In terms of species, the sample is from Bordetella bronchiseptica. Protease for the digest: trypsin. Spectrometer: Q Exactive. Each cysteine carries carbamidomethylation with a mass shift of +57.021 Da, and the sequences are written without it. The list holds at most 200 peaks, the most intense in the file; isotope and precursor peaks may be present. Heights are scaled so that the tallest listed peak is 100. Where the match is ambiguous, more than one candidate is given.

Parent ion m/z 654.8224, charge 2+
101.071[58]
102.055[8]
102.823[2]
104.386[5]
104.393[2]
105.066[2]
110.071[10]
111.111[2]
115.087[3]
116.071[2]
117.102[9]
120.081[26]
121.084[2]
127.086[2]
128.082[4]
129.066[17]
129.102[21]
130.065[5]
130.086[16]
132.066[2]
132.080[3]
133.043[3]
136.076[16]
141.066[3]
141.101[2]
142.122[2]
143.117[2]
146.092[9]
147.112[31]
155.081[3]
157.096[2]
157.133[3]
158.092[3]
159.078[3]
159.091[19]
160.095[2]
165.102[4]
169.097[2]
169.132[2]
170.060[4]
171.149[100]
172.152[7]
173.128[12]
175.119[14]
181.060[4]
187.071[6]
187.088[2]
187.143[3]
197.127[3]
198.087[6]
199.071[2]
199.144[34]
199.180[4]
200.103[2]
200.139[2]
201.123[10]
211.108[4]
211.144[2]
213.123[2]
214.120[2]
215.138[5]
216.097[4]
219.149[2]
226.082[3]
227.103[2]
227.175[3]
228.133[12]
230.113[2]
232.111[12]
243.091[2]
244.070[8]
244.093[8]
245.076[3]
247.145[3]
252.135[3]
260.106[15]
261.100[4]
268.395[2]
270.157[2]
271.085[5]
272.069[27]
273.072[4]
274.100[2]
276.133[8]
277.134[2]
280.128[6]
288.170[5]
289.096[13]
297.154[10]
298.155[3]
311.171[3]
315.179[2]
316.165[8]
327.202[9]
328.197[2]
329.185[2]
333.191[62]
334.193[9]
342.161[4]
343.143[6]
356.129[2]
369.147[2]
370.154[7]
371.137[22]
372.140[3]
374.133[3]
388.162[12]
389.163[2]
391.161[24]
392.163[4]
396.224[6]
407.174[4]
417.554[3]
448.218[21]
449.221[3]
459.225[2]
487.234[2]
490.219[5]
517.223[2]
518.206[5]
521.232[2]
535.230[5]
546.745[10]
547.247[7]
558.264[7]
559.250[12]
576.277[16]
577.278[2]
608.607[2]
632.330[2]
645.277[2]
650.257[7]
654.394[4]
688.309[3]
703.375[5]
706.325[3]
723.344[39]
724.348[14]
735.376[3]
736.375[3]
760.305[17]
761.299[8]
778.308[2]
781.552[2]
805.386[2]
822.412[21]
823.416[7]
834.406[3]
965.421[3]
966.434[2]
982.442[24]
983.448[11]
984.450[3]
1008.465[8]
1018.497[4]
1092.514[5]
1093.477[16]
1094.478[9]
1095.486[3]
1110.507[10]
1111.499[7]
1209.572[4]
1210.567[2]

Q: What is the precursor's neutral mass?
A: It is 1307.630 Da, since (m/z − 1.00728) × 2 gives that value.

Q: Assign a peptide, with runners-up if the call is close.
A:
#1 VVQCVFQDWK - 99%

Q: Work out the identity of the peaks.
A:
* 101.07 = immonium Q
* 120.08 = immonium F
* 121.08 = immonium F 13C
* 129.10 = y_1-H2O
* 130.09 = y_1-NH3
* 133.04 = immonium C(cam)
* 147.11 = y_1
* 159.09 = immonium W
* 160.10 = immonium W 13C
* 171.15 = a_2
* 172.15 = a_2 13C
* 199.14 = b_2
* 200.14 = int VQ-CO
* 216.10 = int QD-CO
* 219.15 = int VF-CO
* 228.13 = int VQ
* 232.11 = int CV-CO
* 244.09 = int QD
* 247.15 = int VF
* 260.11 = int CV
* 261.10 = int QC-CO
* 276.13 = int FQ
* 277.13 = int FQ 13C
* 289.10 = int QC
* 315.18 = y_2-H2O
* 316.17 = y_2-NH3
* 327.20 = b_3
* 333.19 = y_2
* 334.19 = y_2 13C
* 388.16 = int VQC
* 389.16 = int VQC 13C
* 391.16 = int FQD
* 392.16 = int FQD 13C
* 407.17 = int CVF
* 448.22 = y_3
* 449.22 = y_3 13C
* 487.23 = b_4
* 535.23 = int QCVF
* 546.75 = y_8-H2O^2
* 547.25 = y_8-H2O^2 13C
* 558.26 = y_4-H2O
* 559.25 = y_4-NH3
* 576.28 = y_4
* 577.28 = y_4 13C
* 723.34 = y_5
* 724.35 = y_5 13C
* 805.39 = y_6-NH3
* 822.41 = y_6
* 823.42 = y_6 13C
* 965.42 = y_7-NH3
* 982.44 = y_7
* 983.45 = y_7 13C
* 984.45 = y_7 13C2
* 1093.48 = y_8-NH3
* 1094.48 = y_8-NH3 13C
* 1095.49 = y_8-NH3 13C2
* 1110.51 = y_8
* 1209.57 = y_9
* 1210.57 = y_9 13C

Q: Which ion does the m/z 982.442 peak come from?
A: The ion y_7 accounts for m/z 982.442: the last 7 residues (CVFQDWK), charge 1+.

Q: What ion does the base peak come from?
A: m/z: 171.149 | Ion: a_2 | Description: the first 2 residues (VV), charge 1+, minus CO

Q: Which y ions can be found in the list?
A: y1, y2, y3, y4, y5, y6, y7, y8 and y9.

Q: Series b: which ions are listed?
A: b2, b3 and b4.